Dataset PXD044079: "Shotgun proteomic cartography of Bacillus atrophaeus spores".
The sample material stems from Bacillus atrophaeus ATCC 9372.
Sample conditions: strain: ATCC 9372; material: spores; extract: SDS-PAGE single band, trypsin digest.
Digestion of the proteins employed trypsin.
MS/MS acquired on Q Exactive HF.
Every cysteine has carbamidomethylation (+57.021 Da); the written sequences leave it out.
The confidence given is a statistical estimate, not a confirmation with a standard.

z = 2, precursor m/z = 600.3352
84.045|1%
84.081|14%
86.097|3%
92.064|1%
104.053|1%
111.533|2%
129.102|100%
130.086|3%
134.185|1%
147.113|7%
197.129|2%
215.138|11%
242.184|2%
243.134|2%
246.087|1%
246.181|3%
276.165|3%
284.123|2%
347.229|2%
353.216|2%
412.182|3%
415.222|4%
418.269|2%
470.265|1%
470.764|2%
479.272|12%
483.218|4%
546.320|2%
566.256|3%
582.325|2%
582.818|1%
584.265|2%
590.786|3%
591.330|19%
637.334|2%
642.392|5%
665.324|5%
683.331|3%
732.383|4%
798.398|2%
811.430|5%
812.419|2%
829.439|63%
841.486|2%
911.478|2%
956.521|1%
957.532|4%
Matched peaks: y1 at 147.113, y2 at 246.181, y3 at 347.229, y4 at 418.269, y5 at 546.320, y7 at 732.383, y8 at 829.439, y8^2 at 415.222, y9 at 957.532, y9^2 at 479.272, b2 at 243.134, y1-H2O at 129.102, y1-NH3 at 130.086, y8-H2O at 811.430, y8-NH3 at 812.419, y9-H2O^2 at 470.265, y9-NH3^2 at 470.764, b3-H2O at 353.216, a2 at 215.138, prec-H2O^2 at 591.330, int(LK) at 242.184, int(PGE) at 284.123, int(PGEQ) at 412.182, int(PGEQA) at 483.218, int(PGEQAT) at 584.265, Imm-E-H2O at 84.045, Imm-K-NH3 at 84.081, Imm-L/I at 86.097
What it could be:
- ELKPGEQATVK | 99%
Mods: none | Molecular formula: C52H90N14O18 | Error: +0.1 ppm | Matched intensity: 87% | Bond coverage: 8 of 10 | Protein: Epimerase (BATR1942_07235, A0ABN3ZCH7) | Species: Bacillus atrophaeus